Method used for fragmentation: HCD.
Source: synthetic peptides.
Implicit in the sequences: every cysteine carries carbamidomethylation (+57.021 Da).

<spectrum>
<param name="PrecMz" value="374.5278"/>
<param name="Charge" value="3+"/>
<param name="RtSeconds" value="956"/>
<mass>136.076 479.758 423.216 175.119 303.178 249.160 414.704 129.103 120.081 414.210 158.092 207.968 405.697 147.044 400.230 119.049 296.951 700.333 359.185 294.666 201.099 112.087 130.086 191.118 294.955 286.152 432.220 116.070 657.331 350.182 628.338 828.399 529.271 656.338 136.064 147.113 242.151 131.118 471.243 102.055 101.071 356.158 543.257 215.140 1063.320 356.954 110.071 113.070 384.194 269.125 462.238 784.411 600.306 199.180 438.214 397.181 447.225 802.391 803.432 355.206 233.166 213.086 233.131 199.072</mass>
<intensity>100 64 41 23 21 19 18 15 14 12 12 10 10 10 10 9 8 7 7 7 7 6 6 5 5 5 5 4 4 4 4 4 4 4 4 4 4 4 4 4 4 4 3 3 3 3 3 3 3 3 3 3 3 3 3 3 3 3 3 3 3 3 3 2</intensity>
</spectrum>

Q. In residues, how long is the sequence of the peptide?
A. 8 residues in total.

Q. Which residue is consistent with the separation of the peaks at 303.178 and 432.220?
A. Observed 129.042, residue mass 129.043, matched to glutamate (E).

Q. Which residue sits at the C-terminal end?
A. Arginine, i.e. R.

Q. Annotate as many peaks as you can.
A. y1 +R 175.119, y2 +Q 303.178, y3 +E 432.220, y4²⁺ +R 294.666, y5²⁺ +E 359.185, y6²⁺ +Q 423.216, y7²⁺ +L 479.758, y1-NH3 158.092, y2-NH3 286.152, y3-H2O 414.210, y5-NH3 700.333, y5-H2O²⁺ 350.182, y6-NH3 828.399, y6-NH3²⁺ 414.704, y7-NH3²⁺ 471.243, a2 249.160, int. LQ 242.151, int. QERE 543.257, immonium Q 101.071, immonium E 102.055, immonium R-NH3 112.087, immonium Y 136.076

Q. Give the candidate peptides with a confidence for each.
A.
* YLQEREQR (0.99)

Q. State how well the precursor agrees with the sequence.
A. The calculated m/z comes out at 374.5281, for an error of -0.8 ppm.

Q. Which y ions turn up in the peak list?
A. y1, y2, y3, y4, y5, y6 and y7.

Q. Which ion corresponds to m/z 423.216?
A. Identity of m/z 423.216: y6²⁺ - the last 6 residues (QEREQR), charge 2+.